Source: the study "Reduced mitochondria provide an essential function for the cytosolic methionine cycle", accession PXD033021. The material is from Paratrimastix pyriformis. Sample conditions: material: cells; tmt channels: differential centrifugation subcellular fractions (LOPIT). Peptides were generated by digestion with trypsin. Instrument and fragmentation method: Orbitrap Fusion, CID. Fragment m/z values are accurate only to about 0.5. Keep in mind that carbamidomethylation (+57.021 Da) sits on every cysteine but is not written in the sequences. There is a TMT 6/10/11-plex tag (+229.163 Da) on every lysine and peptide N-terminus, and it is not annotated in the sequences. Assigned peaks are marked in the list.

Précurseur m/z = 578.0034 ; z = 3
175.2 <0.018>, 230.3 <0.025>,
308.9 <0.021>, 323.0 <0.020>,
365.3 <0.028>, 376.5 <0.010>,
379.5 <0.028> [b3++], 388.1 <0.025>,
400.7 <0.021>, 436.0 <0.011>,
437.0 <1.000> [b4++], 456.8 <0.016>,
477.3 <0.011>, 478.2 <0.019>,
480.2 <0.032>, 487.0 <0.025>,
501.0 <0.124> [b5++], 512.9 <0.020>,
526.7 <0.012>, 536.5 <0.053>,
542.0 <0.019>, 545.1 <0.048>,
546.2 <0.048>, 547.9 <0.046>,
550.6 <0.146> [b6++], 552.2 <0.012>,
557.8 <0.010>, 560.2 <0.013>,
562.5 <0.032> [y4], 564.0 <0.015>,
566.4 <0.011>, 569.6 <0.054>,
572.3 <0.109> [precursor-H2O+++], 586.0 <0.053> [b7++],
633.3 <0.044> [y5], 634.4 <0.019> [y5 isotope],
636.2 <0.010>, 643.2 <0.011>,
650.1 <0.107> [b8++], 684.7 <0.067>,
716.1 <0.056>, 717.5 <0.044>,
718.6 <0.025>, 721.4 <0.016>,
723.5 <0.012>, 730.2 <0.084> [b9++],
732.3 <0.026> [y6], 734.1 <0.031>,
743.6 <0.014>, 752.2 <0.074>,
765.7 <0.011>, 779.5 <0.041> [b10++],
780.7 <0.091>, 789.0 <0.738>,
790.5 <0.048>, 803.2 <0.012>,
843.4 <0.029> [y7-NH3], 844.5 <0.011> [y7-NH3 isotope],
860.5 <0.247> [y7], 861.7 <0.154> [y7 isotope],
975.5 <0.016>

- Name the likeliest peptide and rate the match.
  GKIDQVAQCVR (confidence 0.99)

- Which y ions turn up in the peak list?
  y4, y5, y6 and y7.